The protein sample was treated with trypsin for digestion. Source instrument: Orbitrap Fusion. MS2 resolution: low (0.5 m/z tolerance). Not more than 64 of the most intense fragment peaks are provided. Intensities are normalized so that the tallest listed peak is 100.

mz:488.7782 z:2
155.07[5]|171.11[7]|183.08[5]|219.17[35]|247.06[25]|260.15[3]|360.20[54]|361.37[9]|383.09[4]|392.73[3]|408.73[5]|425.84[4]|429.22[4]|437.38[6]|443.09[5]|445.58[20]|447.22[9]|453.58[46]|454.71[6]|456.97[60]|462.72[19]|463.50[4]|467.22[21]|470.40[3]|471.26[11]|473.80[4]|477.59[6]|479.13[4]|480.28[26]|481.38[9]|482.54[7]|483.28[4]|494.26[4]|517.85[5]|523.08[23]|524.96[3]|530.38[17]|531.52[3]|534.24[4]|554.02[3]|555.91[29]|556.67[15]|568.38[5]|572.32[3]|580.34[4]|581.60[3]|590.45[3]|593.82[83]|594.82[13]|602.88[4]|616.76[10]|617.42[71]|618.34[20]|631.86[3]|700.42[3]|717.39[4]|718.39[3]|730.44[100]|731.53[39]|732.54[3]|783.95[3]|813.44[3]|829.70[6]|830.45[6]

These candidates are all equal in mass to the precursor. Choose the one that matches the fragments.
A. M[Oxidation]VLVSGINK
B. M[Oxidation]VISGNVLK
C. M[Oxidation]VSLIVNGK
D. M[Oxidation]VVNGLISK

B, peptide M[Oxidation]VISGNVLK. b and y ions with a match: 9 for A, 11 for B, 6 for C and 5 for D.

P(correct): 99%
Interpreted peaks: 219.17: a2, 247.06: b2, 260.15: y2, 360.20: b3, 361.37: b3 isotope, 429.22: b4-H2O, 447.22: b4, 530.38: y5, 531.52: y5 isotope, 617.42: y6, 618.34: b6, 700.42: b7-NH3, 717.39: b7, 730.44: y7, 731.53: y7 isotope, 813.44: b8-NH3, 830.45: b8